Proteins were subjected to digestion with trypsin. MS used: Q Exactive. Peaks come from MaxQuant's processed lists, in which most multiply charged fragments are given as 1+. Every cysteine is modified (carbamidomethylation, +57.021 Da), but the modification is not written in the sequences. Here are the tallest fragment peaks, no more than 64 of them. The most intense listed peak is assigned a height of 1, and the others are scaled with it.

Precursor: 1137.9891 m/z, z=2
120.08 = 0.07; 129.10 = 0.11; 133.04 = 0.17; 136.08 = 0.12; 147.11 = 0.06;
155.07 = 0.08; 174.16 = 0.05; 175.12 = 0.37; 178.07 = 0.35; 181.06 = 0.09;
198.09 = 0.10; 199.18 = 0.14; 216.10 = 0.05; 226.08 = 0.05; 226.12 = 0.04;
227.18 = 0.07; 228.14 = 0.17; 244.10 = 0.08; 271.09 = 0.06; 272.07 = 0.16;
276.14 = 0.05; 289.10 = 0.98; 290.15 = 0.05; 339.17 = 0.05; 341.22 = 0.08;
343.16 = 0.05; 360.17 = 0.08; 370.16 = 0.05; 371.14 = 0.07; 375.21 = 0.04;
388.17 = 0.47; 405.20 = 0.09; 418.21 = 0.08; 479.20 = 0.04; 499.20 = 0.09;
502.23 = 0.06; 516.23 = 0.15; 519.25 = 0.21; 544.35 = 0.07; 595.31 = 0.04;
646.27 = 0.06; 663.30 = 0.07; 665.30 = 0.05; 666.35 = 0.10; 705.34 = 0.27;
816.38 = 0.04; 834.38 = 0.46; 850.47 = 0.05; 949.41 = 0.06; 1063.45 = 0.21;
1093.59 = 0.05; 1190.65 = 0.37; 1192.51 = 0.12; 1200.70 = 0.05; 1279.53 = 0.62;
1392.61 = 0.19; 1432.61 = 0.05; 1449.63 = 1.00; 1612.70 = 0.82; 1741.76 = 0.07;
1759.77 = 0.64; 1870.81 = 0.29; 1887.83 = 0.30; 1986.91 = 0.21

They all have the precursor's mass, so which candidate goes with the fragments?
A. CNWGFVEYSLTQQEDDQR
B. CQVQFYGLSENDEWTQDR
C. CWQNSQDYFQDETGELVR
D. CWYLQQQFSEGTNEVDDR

Answer: B
Matched fragment ions of the b and y series: 2 for A, 20 for B, 1 for C and 3 for D.

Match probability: 0.99
Peak assignments: 175.12 -> y(1) | 290.15 -> y(2) | 418.21 -> y(3) | 519.25 -> y(4) | 705.34 -> y(5) | 834.38 -> y(6) | 949.41 -> y(7) | 1063.45 -> y(8) | 1192.51 -> y(9) | 1279.53 -> y(10) | 1392.61 -> y(11) | 1449.63 -> y(12) | 1612.70 -> y(13) | 1759.77 -> y(14) | 1887.83 -> y(15) | 1986.91 -> y(16) | 289.10 -> b(2) | 388.17 -> b(3) | 516.23 -> b(4) | 663.30 -> b(5) | 502.23 -> y(4)-NH3 | 816.38 -> y(6)-H2O | 1432.61 -> y(12)-NH3 | 1741.76 -> y(14)-H2O | 1870.81 -> y(15)-NH3 | 271.09 -> b(2)-H2O | 272.07 -> b(2)-NH3 | 370.16 -> b(3)-H2O | 371.14 -> b(3)-NH3 | 499.20 -> b(4)-NH3 | 646.27 -> b(5)-NH3 | 133.04 -> a(1) | 360.17 -> a(3) | 216.10 -> internal EN-CO | 226.08 -> internal EN-H2O | 228.14 -> internal QV | 244.10 -> internal EN | 276.14 -> internal QF | 375.21 -> internal VQF | 120.08 -> immonium F | 136.08 -> immonium Y